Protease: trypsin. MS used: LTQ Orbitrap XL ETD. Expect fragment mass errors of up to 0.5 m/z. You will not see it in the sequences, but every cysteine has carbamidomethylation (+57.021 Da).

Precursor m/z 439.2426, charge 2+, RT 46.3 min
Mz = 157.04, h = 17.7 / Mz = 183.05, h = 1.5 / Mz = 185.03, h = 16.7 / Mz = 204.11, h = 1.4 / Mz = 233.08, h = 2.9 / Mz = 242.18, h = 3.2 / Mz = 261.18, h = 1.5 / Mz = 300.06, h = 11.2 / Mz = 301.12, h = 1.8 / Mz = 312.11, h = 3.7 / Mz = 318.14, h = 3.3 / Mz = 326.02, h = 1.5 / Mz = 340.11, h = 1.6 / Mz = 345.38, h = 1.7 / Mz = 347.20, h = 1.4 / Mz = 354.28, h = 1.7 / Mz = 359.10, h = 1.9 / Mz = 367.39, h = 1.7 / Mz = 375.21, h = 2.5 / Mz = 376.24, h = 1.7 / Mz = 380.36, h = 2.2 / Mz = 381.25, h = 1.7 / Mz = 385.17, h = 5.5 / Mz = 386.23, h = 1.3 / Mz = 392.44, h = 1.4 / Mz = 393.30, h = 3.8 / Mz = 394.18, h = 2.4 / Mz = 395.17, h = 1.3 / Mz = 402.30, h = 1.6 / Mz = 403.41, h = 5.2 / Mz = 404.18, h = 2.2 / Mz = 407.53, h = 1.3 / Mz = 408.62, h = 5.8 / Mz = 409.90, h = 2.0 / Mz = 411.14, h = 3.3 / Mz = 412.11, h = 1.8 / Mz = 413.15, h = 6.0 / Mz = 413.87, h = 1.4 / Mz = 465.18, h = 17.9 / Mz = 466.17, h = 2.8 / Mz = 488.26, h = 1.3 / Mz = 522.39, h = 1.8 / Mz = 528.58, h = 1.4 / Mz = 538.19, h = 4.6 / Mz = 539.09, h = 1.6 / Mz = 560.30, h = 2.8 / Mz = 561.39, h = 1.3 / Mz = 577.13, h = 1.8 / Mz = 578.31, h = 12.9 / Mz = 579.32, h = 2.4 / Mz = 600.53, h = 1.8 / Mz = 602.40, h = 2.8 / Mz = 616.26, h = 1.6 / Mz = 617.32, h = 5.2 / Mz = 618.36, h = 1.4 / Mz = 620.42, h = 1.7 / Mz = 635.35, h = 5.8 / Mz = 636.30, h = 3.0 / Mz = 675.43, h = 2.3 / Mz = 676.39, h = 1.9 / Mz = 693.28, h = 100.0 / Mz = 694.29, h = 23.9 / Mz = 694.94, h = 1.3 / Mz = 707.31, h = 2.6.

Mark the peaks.
a2	157.04
b2	185.03
y4^2	233.08
b3	300.06
y3	318.14
a4	385.17
b4	413.15
y4	465.18
y4 M+1	466.17
y5	578.31
y5 M+1	579.32
y6	693.28
y6 M+1	694.29

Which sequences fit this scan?
1) AIDLFNGK: secure

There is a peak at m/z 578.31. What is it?
You are looking at y5 at m/z 578.31, which corresponds to the last 5 residues (LFNGK), charge 1+.

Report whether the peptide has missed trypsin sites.
None were missed.

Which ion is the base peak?
For m/z 693.28, the assignment is y6: the last 6 residues (DLFNGK), charge 1+.